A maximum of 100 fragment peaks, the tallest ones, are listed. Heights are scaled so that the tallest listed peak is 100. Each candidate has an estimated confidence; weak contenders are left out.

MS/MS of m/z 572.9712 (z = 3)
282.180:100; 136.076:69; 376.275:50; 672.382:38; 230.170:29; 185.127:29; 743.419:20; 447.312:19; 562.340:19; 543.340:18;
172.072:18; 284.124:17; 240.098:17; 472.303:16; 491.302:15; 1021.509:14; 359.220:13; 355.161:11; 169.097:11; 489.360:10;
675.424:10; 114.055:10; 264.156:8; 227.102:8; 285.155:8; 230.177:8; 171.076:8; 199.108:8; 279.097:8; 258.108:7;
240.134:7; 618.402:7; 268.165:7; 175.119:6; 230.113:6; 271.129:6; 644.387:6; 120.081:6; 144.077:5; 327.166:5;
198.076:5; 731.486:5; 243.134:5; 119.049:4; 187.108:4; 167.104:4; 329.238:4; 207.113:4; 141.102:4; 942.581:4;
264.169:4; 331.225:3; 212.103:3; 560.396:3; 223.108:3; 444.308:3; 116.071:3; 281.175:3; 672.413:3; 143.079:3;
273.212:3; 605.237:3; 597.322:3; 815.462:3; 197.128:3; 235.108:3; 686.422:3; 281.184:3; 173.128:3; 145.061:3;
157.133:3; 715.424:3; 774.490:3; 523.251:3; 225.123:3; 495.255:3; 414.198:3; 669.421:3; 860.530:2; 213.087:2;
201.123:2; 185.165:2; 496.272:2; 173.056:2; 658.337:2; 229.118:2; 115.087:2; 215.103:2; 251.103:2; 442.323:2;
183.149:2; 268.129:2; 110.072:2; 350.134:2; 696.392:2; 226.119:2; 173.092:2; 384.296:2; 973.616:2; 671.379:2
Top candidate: (+42.01)-AGSYPEGAPAVLADK(+229.16) (0.99)
Mods: acetylation on the N-terminus and a TMT 6/10/11-plex tag on K15
Formula: C74[13C]4H122N17[15N]O25
Theoretical neutral mass: 1715.8933 Da
Mass error: -0.9 ppm
Explained intensity: 35%
Bond coverage: 9 of 14
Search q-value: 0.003
From protein: tRNA N(3)-cytidine methyltransferase METTL2A (METTL2A, Q96IZ6)
Species: Homo sapiens
Neutral mass: 1715.892 Da
Annotated peaks: 376.275 y1 | 491.302 y2 | 562.340 y3 | 675.424 y4 | 774.490 y5 | 942.581 y7 | 114.055 b1 | 171.076 b2 | 258.108 b3 | 240.098 b3-18 | 143.079 a2 | 230.113 a3 | 226.119 GAP internal | 240.134 APA internal | 268.165 PAV internal | 284.124 PEG internal | 355.161 PEGA internal | 523.251 PEGAPA internal | 136.076 Imm-Y | 230.170 tag ion

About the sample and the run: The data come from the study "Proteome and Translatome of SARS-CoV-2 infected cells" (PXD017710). This sample is of Homo sapiens origin. Sample conditions: run type: fraction series; material: cells; fraction: 2. The digesting enzyme was trypsin. Instrument: Q Exactive HF; fragmentation: HCD.